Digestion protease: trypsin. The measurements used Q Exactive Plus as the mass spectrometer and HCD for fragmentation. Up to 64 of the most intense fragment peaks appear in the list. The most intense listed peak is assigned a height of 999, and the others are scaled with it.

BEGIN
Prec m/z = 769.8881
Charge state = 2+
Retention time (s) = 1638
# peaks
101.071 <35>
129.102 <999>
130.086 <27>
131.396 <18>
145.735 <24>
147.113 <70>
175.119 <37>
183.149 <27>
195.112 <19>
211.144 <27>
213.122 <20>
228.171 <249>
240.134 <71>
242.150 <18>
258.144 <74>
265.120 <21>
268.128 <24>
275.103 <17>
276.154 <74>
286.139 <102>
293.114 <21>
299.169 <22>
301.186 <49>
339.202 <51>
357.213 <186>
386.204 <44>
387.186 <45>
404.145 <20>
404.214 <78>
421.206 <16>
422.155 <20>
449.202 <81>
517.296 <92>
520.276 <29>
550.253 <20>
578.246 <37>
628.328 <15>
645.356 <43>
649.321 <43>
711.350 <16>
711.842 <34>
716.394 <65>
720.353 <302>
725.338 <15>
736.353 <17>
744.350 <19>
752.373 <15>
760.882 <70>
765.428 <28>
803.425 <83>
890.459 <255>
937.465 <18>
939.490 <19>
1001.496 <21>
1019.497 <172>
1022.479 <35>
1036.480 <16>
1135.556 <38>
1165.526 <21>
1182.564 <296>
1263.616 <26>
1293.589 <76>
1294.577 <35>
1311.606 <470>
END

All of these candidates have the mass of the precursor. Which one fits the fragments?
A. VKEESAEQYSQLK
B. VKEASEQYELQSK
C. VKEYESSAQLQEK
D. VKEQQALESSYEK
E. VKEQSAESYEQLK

VKEYESSAQLQEK, labeled C.

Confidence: 0.99
Assigned peaks: imm(Q) at 101.071, y(1)-H2O at 129.102, y(1)-NH3 at 130.086, y(1) at 147.113, b(2)-NH3 at 211.144, b(2) at 228.171, int QL at 242.150, y(2)-H2O at 258.144, int EY-CO at 265.120, int EY-H2O at 275.103, y(2) at 276.154, int EY at 293.114, b(3)-H2O at 339.202, b(3) at 357.213, y(3)-H2O at 386.204, y(3)-NH3 at 387.186, int EYE-H2O at 404.145, y(3) at 404.214, int KEY at 421.206, int EYE at 422.155, y(4) at 517.296, b(4) at 520.276, int KEYE at 550.253, y(5)-NH3 at 628.328, y(5) at 645.356, b(5) at 649.321, y(12)-H2O++ at 711.350, y(12)-NH3++ at 711.842, y(6) at 716.394, y(12)++ at 720.353, b(6) at 736.353, precursor-H2O++ at 760.882, y(7) at 803.425, y(8) at 890.459, y(9)-H2O at 1001.496, y(9) at 1019.497, b(9) at 1022.479, b(10) at 1135.556, y(10)-NH3 at 1165.526, y(10) at 1182.564, b(11) at 1263.616, y(11)-H2O at 1293.589, y(11)-NH3 at 1294.577, y(11) at 1311.606